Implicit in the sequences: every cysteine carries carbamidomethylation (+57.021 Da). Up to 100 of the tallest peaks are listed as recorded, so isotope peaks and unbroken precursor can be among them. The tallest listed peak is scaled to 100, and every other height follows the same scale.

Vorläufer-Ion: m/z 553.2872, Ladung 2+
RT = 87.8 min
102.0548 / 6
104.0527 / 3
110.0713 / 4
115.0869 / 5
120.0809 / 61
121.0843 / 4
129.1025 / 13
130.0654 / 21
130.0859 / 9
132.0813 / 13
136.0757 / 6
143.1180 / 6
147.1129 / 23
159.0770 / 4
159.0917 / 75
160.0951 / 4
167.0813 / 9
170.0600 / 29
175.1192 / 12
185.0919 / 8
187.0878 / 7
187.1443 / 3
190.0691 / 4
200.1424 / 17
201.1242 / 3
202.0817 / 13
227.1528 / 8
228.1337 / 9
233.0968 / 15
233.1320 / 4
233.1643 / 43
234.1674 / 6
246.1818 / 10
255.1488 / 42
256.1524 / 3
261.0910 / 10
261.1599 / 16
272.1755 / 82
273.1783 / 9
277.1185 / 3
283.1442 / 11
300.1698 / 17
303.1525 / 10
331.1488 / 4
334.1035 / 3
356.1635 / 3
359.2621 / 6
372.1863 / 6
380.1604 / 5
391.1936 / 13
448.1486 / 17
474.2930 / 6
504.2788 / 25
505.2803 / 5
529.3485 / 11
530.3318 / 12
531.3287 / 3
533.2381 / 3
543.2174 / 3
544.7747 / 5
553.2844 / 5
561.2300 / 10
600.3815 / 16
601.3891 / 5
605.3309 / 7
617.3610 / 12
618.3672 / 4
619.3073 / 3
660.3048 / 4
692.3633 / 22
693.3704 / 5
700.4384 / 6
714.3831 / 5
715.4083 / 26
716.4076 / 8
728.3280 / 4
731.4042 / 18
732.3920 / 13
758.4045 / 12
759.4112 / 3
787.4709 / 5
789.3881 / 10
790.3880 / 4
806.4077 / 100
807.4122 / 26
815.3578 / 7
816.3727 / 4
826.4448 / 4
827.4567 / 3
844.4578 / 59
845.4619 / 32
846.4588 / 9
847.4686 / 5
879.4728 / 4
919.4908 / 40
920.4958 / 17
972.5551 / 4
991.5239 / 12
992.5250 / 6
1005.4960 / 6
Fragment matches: [(147.1129, "y(1) +K"), (246.1818, "y(2) +V"), (359.2621, "y(3) +I"), (474.2930, "y(4) +D"), (605.3309, "y(5) +M"), (692.3633, "y(6) +S"), (806.4077, "y(7) +N"), (919.4908, "y(8) +L"), (300.1698, "b(2) +WL"), (129.1025, "y(1)-H2O"), (130.0859, "y(1)-NH3"), (789.3881, "y(7)-NH3"), (272.1755, "a(2)"), (544.7747, "prec-NH3²⁺"), (448.1486, "internal NSMD"), (104.0527, "imm(M)"), (159.0917, "imm(W)"), (160.0951, "imm(W) isotope"), (273.1783, "a(2) isotope"), (693.3704, "y(6) isotope"), (790.3880, "y(7)-NH3 isotope"), (807.4122, "y(7) isotope"), (920.4958, "y(8) isotope")]
Interpretation: WLNSMDIVK (confident, 99%)
Formula: C50H80N12O14S | Calculated monoisotopic mass: 1104.5638 Da | Precursor mass error: -3.5 ppm | Intensity explained: 38% | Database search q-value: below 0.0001 | Observed mass: 1104.560 Da
Probable second peptide in the scan: LFEDAGIIAR [z=2] - y(1) 175.1192, b(2) 261.1599, y(5) 529.3485, y(6) 600.3815, y(7) 715.4083, y(8) 844.4578, y(9) 991.5239

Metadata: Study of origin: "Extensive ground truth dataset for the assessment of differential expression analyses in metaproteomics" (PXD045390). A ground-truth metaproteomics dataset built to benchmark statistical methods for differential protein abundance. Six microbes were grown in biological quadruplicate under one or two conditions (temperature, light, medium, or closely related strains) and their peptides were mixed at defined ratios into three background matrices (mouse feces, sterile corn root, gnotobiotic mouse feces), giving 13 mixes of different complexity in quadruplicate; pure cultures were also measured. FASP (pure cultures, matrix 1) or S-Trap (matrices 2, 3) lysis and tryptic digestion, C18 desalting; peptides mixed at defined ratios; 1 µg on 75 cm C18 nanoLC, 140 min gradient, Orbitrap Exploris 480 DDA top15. The digest was prepared with trypsin. Instrument: Orbitrap Exploris 480, HCD.